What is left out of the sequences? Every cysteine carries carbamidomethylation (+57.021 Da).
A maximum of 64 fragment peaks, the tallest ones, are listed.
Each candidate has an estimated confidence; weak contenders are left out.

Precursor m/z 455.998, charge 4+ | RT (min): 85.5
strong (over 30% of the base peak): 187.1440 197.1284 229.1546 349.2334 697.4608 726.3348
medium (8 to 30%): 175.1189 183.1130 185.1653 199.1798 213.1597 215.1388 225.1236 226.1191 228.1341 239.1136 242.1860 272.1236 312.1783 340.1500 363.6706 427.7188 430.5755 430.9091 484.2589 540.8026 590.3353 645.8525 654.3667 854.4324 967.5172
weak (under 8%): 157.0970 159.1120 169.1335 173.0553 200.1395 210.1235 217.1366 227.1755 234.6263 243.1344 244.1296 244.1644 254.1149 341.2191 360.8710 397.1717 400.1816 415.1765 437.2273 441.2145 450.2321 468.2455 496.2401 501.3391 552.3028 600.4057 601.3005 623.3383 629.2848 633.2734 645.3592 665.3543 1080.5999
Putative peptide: EIDGVQVIIKPGMEHR
Assignment confidence: 0.99
Share of listed intensity explained: 53%; Cleavages seen: 11 of 15; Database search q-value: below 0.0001; Source protein: Probable 2,3-bisphosphoglycerate-independent phosphoglycerate mutase (apgM, O66820); Residues: 146-161; Neutral mass: 1819.963 Da
Fragment assignments:
- 175.1189: y1
- 312.1783: y2
- 441.2145: y3
- 629.2848: y5
- 726.3348: y6
- 363.6706: y6(2+)
- 854.4324: y7
- 427.7188: y7(2+)
- 967.5172: y8
- 484.2589: y8(2+)
- 1080.5999: y9
- 540.8026: y9(2+)
- 360.8710: y9(3+)
- 590.3353: y10(2+)
- 654.3667: y11(2+)
- 243.1344: b2
- 645.3592: y11-H2O(2+)
- 645.8525: y11-NH3(2+)
- 225.1236: b2-H2O
- 340.1500: b3-H2O
- 397.1717: b4-H2O
- 496.2401: b5-H2O
- 215.1388: a2
- 157.0970: GV internal
- 173.0553: DG internal
- 185.1653: VI-CO internal
- 199.1798: II-CO internal
- 200.1395: VQ-CO internal
- 213.1597: VI internal
- 227.1755: II internal
- 228.1341: VQ internal
- 242.1860: IK internal
- 272.1236: DGV internal
- 341.2191: QVI internal
- 400.1816: DGVQ internal

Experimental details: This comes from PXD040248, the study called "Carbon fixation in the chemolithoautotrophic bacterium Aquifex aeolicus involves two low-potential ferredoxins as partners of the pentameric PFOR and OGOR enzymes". The sample is from Aquifex aeolicus. Sample details: strain: VF5; material: cells; medium: SME mineral medium with thiosulfate under H2/CO2; time: late exponential phase; extract: total protein extract (5% SDS), S-Trap digestion. Digestion: trypsin. Instrument used: Q Exactive. Fragmentation used: HCD.